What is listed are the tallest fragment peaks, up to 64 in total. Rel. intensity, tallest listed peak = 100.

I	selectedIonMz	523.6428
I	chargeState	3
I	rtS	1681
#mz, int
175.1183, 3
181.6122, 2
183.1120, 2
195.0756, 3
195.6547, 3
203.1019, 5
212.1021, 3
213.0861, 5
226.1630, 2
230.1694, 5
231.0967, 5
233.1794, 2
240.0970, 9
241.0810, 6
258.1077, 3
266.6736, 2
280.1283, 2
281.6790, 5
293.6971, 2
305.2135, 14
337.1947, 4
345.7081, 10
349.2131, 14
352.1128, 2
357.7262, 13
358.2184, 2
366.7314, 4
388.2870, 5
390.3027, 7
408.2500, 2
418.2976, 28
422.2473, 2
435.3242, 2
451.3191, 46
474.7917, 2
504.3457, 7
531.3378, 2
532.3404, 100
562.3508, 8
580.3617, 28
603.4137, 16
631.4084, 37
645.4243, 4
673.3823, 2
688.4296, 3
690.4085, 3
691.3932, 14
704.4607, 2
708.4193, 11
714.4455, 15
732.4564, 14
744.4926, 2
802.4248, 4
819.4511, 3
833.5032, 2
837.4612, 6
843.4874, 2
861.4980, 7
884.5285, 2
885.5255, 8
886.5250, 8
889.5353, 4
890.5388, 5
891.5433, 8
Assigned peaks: y1 +K[TMTpro] 451.3191, y1^2+ 226.1630, y2 +E 580.3617, y3 +Q 708.4193, y4 +E 837.4612, b1 +[TMTpro]-L 418.2976, b2 +N 532.3404, b3 +V 631.4084, b4 +T 732.4564, b5 +E 861.4980, y2-18 562.3508, y2-18^2+ 281.6790, y3-18 690.4085, y3-17 691.3932, y3-18^2+ 345.7081, y4-18 819.4511, b4-18 714.4455, b5-18 843.4874, a1 390.3027, a2 504.3457, a3 603.4137, a4 704.4607, a5 833.5032, int. TE-28 203.1019, int. TE-18 213.0861, int. TE 231.0967, int. EQ-18 240.0970, int. EQ 258.1077, tag ion 305.2135
Best candidate: [TMTpro]-LNVTEQEK[TMTpro]
Estimated confidence: 99%
Formula: C56[13C]14H119N13[15N]4O22; Calculated monoisotopic mass: 1567.9067 Da; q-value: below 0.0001; Source protein: Alpha-enolase (ENO1, P06733); Position in protein: 82-89; Order not fixed by the main ion series: none

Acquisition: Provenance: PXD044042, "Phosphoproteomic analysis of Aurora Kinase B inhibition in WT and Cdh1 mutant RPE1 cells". The sample originates from Homo sapiens. The peptides come from proteins digested with trypsin. MS instrument: Orbitrap Eclipse | fragmentation: HCD.